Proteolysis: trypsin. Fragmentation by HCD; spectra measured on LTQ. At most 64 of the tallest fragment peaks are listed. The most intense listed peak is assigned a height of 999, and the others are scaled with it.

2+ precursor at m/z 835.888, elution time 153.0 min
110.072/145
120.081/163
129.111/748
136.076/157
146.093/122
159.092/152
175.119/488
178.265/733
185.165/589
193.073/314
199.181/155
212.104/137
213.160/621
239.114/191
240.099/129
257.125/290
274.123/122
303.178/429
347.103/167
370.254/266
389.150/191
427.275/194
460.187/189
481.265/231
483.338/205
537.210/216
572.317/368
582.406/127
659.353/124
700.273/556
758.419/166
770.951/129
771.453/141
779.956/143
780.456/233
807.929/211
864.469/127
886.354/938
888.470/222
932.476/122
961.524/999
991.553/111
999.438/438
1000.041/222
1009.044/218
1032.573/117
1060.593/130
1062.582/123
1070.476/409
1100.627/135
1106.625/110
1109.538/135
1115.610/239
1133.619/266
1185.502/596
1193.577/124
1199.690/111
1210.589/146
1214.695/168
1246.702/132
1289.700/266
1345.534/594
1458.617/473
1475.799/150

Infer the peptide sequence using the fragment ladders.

In neutral form, the 2+ precursor at m/z 835.888 has a mass of 1669.761 Da.

y ladder, starting at 19.018 for water plus a proton, read from the C-terminus:
y1 175.119: +156.101 = R
y ion 537.210: +362.091 = a gap of unknown composition
y ion 700.273: +163.063 = Y
y ion 886.354: +186.081 = W
y ion 999.438: +113.084 = L/I
y ion 1070.476: +71.038 = A
y ion 1185.502: +115.026 = D
y ion 1345.534: +160.032 = C(+57.02)
y ion 1458.617: +113.083 = L/I
Remaining mass between the last y ion and MH+: 212.15 = a mass that would fit L/I + V

What the steps support is (212.15 Da)LC[Carbamidomethyl]DALWY(362.091 Da)R; they leave the rest open. Mass does not tell L from I, so L stands for either.

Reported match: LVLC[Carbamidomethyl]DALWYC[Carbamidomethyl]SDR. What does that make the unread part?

212.15 Da is LV, whose residues add up to 212.152.
362.091 Da is C[Carbamidomethyl]SD, whose residues add up to 362.090.
Whole peptide: calculated 1669.759 Da, measured 1669.761.

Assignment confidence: confident
Fragment assignments: immonium Y (136.076) | immonium W (159.092) | y1 (175.119) | a2 (185.165) | b2 (213.160) | internal-C[Carbamidomethyl]DA (347.103) | internal-LC[Carbamidomethyl]D (389.150) | internal-LC[Carbamidomethyl]DA (460.187) | y4 (537.210) | y5 (700.273) | y6 (886.354) | y7 (999.438) | y8 (1070.476) | y9 (1185.502) | y10 (1345.534) | y11 (1458.617)